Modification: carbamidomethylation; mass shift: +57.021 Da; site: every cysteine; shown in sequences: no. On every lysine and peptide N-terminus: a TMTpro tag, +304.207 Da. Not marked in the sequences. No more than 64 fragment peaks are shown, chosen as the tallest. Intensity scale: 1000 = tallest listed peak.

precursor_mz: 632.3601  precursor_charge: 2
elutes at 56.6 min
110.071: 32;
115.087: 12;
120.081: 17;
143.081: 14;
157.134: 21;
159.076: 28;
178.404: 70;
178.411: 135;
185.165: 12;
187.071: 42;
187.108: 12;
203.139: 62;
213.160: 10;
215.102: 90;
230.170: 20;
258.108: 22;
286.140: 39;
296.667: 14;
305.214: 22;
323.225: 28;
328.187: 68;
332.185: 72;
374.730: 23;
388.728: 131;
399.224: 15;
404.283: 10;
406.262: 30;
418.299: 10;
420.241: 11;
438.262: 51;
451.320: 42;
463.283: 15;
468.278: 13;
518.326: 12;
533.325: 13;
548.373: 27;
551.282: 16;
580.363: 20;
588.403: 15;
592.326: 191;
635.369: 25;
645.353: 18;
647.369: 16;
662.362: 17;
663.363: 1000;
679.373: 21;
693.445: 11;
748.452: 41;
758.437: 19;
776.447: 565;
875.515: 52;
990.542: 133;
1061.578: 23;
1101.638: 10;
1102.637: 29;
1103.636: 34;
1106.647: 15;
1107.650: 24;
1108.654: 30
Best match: TGEAIVDAAL
Assignment confidence: near certain
PTMs: only the fixed ones | Formula: C49[13C]7H95N11[15N]2O19 | Calculated monoisotopic mass: 1262.7043 Da | Cleavages seen: 8 of 9 | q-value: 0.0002 | From protein: Protein disulfide-isomerase A6 (PDIA6, Q15084) | Measured neutral mass: 1262.706 Da | Peptide ends: one end was not made by the enzyme | Stretches of unproven order: A9-L10
Interpreted peaks: 115.09 (internal AA-CO); 143.08 (internal AA); 159.08 (internal GE-CO); 185.17 (internal IV-CO); 187.07 (internal GE); 187.11 (internal VD-CO); 203.14 (y2); 213.16 (internal IV); 215.10 (internal VD); 258.11 (internal GEA); 286.14 (internal VDA); 305.21 (cleaved tag); 328.19 (internal IVD); 399.22 (internal AIVD); 406.26 (b1); 463.28 (b2); 592.33 (b3); 635.37 (a4); 645.35 (b4-H2O); 663.36 (b4); 748.45 (a5); 758.44 (b5-H2O); 776.45 (b5); 875.52 (b6); 990.54 (b7); 1061.58 (b8)

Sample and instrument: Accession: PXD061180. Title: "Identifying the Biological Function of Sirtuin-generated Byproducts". The sample was sourced from Homo sapiens. Experimental condition: strain: HCT116; material: cell lysate; extract: soluble fraction after 48-58 °C heat gradient; multiplexed treatments: water control, O-acetyl-ADP-ribose, ADP-ribose, nicotinamide, NAD, AMP (1 mM each). Proteolysis was carried out with trypsin. Instrument: Orbitrap Fusion Lumos, HCD.